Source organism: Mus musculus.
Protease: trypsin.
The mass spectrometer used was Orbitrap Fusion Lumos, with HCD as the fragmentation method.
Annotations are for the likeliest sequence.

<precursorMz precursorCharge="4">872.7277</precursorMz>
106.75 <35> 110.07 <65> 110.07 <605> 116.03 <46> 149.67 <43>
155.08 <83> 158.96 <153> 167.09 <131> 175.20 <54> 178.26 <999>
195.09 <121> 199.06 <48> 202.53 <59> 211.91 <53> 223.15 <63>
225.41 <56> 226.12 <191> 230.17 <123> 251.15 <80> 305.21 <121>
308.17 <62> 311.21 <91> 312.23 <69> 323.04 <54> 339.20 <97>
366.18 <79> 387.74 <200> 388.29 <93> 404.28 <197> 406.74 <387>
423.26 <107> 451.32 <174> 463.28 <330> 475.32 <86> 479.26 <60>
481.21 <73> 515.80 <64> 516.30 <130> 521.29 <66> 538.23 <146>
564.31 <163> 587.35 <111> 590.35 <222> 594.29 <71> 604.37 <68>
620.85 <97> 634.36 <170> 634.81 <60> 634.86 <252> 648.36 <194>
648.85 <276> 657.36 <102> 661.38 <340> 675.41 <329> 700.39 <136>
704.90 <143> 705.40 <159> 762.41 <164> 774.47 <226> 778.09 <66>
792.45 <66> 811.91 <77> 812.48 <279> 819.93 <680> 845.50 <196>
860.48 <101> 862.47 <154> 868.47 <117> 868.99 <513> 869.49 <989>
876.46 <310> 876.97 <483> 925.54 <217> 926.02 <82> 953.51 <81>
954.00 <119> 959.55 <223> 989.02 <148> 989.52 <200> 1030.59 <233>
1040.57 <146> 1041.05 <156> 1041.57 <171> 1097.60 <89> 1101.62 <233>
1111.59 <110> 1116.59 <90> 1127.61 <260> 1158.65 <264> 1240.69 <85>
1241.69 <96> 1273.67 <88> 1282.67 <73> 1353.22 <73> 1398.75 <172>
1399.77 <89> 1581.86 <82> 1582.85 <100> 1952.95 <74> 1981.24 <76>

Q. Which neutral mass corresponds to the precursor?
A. Mass (neutral) 3486.882 Da, computed as (m/z − 1.00728) × 4.

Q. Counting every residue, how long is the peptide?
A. Residue count: 29.

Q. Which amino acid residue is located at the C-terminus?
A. Residue: lysine (K).

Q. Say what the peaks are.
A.
ion	m/z
y1	451.32
y2	604.37
y3	675.41
y4	812.48
y4++	406.74
y5	925.54
y5++	463.28
y6	1040.57
y7	1127.61
y7++	564.31
y8	1240.69
y8++	620.85
y10	1398.75
y14++	868.99
b1	404.28
b2	475.32
b3	590.35
b4	661.38
b5	774.47
b6	845.50
b7	959.55
b8	1030.59
b9	1101.62
b10	1158.65
b11++	648.36
b12++	704.90
b13++	762.41
b14++	819.93
b15++	876.46
b17++	953.51
b18++	989.02
y2-NH3	587.35
y14-NH3++	860.48
b24-NH3++	1273.67
parent-NH3++++	868.47
internal-PG	155.08
internal-GH-CO	167.09
internal-GH	195.09
internal-HL-CO	223.15
internal-PGA	226.12
internal-HL	251.15
internal-GHL	308.17
internal-LPGA	339.20
internal-HLD	366.18
internal-HLDD	481.21
imm H	110.07
tag ion	305.21
b11++ isotope	648.85
b12++ isotope	705.40
y14++ isotope	869.49
b15++ isotope	876.97
b17++ isotope	954.00
b18++ isotope	989.52
y6 isotope	1041.57
y8 isotope	1241.69

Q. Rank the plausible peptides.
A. (tmtpro)-VADALANAAGHLDDLPGALSALSDLHAH(ox)K(tmtpro) [fairly high, 90%]

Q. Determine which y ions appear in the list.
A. y1, y2, y3, y4, y5, y6, y7, y8, y10 and y14.

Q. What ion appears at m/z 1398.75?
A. The peak at m/z 1398.75 is the ion y10, which here means the last 10 residues (SALSDLHAHK), charge 1+.

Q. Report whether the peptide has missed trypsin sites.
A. Missed sites: 0.